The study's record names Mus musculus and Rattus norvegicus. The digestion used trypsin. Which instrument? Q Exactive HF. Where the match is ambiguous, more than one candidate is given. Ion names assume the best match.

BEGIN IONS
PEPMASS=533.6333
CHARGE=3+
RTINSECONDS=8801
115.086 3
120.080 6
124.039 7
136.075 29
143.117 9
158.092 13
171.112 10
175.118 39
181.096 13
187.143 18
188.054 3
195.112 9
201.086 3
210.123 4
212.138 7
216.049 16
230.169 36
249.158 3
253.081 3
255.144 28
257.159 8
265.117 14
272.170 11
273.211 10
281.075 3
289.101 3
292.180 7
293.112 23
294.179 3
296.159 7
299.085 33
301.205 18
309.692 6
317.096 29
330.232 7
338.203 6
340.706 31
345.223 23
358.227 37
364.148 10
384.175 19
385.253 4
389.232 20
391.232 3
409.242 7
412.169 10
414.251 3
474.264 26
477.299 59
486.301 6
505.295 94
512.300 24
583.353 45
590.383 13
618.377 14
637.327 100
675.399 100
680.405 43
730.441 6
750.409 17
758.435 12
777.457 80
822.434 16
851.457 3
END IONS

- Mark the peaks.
  y1+ at 175.118, y2+ at 272.170, y3+ at 385.253, y4+ at 486.301, y5+ at 583.353, y5++ at 292.180, y6+ at 680.405, y6++ at 340.706, y7+ at 777.457, y7++ at 389.232, b1+ at 301.205, b2+ at 358.227, b3+ at 505.295, b4+ at 618.377, b5+ at 675.399, b6+ at 822.434, y1-NH3+ at 158.092, y2-NH3+ at 255.144, b6-CH4SO+ at 758.435, a1+ at 273.211, a2+ at 330.232, a3+ at 477.299, a4+ at 590.383, precursor-CH4SO+++ at 512.300, int(IG-CO) at 143.117, int(IG) at 171.112, int(PP) at 195.112, int(PPT) at 296.159, int(PPTL) at 409.242, F immonium at 120.080, whole tag at 230.169

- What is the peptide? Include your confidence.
  [+229.1629]-AGFIGM[+15.9949]PPPTLPR
P(correct): 0.99

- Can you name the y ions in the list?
  y1, y2, y3, y4, y5, y6 and y7.